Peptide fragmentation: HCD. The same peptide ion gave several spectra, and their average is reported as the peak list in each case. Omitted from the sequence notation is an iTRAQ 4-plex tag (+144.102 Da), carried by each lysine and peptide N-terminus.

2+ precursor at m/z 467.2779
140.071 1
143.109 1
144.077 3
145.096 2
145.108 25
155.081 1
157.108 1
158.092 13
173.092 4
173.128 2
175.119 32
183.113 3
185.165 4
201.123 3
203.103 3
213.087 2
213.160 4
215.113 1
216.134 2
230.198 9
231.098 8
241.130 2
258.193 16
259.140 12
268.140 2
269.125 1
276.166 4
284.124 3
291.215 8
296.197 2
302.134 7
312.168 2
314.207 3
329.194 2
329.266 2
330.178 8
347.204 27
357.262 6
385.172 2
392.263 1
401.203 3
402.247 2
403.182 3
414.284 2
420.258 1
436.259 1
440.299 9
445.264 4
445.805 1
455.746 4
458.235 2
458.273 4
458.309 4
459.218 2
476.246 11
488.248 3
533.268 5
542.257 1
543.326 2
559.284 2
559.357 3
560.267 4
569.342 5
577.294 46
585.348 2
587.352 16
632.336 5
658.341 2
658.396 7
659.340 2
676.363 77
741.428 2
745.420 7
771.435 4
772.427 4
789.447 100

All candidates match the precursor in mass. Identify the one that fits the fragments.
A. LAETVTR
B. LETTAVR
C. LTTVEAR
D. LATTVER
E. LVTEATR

E fits best. Matching b and y ions: 6 for A, 3 for B, 4 for C, 3 for D and 11 for E.

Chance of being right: 99%
Matched peaks:
145.10	int AT-CO
145.11	intact tag
155.08	int AT-H2O
157.11	y1-H2O
158.09	y1-NH3
173.09	int AT
173.13	int VT-CO
175.12	y1
183.11	int VT-H2O
201.12	int VT
203.10	int TE-CO
213.09	int TE-H2O
230.20	a1
231.10	int TE
258.19	b1
259.14	y2-NH3
276.17	y2
284.12	int TEA-H2O
302.13	int TEA
329.19	y3-H2O
329.27	a2
330.18	y3-NH3
347.20	y3
357.26	b2
401.20	int VTEA
403.18	int TEAT
440.30	b3-H2O
458.24	y4-H2O
458.27	precursor-H2O^2+
458.31	b3
459.22	y4-NH3
476.25	y4
559.28	y5-H2O
559.36	a4
560.27	y5-NH3
569.34	b4-H2O
577.29	y5
587.35	b4
658.40	b5
659.34	y6-NH3
676.36	y6
741.43	b6-H2O